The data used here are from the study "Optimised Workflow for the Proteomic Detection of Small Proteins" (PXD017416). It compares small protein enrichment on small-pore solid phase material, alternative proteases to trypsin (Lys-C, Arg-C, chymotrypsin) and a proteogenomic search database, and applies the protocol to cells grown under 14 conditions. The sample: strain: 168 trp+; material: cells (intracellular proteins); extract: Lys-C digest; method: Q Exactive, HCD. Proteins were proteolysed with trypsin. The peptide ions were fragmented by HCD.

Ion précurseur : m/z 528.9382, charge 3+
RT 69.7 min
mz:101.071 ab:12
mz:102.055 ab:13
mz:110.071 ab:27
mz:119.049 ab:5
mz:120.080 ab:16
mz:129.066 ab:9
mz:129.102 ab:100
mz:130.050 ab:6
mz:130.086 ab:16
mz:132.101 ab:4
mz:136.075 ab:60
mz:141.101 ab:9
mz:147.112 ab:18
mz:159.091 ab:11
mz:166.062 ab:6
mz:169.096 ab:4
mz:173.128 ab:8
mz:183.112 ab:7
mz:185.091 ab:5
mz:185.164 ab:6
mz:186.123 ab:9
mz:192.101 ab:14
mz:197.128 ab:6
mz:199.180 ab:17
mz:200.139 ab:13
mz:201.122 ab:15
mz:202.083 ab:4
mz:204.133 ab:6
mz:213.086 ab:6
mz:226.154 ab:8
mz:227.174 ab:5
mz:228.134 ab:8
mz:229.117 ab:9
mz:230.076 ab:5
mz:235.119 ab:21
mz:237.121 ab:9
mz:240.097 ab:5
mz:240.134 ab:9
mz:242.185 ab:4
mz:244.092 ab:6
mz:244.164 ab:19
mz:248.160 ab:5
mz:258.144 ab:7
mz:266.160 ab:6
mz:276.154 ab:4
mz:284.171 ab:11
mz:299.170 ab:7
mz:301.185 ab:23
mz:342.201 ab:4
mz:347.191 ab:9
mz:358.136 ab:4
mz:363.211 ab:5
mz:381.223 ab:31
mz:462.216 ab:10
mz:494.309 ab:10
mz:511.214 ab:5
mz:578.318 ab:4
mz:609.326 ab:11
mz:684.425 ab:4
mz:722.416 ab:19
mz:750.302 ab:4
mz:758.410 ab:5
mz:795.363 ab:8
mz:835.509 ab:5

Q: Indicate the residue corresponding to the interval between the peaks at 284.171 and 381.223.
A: Gap of 97.052 observed, consistent with residue mass 97.053 for proline (P).

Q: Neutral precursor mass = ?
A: Result 1583.793 Da; calc: (m/z − 1.00728) × 3.

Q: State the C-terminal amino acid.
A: K (lysine).

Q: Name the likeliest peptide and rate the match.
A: YTNDQQILDLPHK [secure, 99%]

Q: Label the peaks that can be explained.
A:
147.112 → y1
284.171 → y2
381.223 → y3
494.309 → y4
722.416 → y6
835.509 → y7
750.302 → b6
129.102 → y1-H2O
130.086 → y1-NH3
266.160 → y2-H2O
363.211 → y3-H2O
237.121 → a2
342.201 → int(ILD)
358.136 → int(NDQ)
101.071 → Imm-Q
110.071 → Imm-H
136.075 → Imm-Y

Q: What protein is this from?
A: Glyceraldehyde-3-phosphate dehydrogenase 1 (gapA, P09124), residues 181 to 193.

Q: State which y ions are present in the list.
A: y1, y2, y3, y4, y6 and y7.